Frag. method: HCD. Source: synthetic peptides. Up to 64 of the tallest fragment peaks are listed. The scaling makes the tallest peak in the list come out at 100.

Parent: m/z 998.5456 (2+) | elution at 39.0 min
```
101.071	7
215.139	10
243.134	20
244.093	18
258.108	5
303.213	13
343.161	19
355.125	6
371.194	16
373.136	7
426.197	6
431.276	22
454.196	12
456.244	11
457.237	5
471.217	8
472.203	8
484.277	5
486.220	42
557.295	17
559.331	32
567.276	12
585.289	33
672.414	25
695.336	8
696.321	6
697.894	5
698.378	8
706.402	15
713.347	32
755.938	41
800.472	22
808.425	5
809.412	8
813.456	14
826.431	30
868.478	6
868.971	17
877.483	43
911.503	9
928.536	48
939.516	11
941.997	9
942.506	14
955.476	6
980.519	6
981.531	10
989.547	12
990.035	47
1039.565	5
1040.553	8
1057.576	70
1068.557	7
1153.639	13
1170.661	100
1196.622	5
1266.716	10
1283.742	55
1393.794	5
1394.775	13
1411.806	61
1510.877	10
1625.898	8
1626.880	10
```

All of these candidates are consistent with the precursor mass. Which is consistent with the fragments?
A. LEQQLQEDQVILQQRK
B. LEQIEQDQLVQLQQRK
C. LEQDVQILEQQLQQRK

C, sequence LEQDVQILEQQLQQRK. b and y ions matched to peaks: 10 for A, 13 for B and 26 for C.

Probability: 0.99
Matched peaks: 303.213 = y2, 431.276 = y3, 559.331 = y4, 672.414 = y5, 800.472 = y6, 928.536 = y7, 1057.576 = y8, 1170.661 = y9, 1283.742 = y10, 1411.806 = y11, 706.402 = y11(2+), 1510.877 = y12, 755.938 = y12(2+), 1625.898 = y13, 813.456 = y13(2+), 877.483 = y14(2+), 941.997 = y15(2+), 243.134 = b2, 371.194 = b3, 486.220 = b4, 585.289 = b5, 713.347 = b6, 826.431 = b7, 939.516 = b8, 1068.557 = b9, 1196.622 = b10, 911.503 = y7-NH3, 1039.565 = y8-H2O, 1040.553 = y8-NH3, 1153.639 = y9-NH3, 1266.716 = y10-NH3, 1393.794 = y11-H2O, 1394.775 = y11-NH3, 697.894 = y11-NH3(2+), 868.478 = y14-H2O(2+), 868.971 = y14-NH3(2+), 567.276 = b5-H2O, 695.336 = b6-H2O, 696.321 = b6-NH3, 808.425 = b7-H2O, 809.412 = b7-NH3, 215.139 = a2, 557.295 = a5, 989.547 = p-H2O(2+), 990.035 = p-NH3(2+), 244.093 = int. QD, 258.108 = int. EQ, 343.161 = int. QDV, 355.125 = int. EQD-H2O, 373.136 = int. EQD, 456.244 = int. DVQI, 471.217 = int. QDVQ, 472.203 = int. EQDV, 484.277 = int. QILE, 101.071 = imm. Q, 942.506 = y15(2+)+i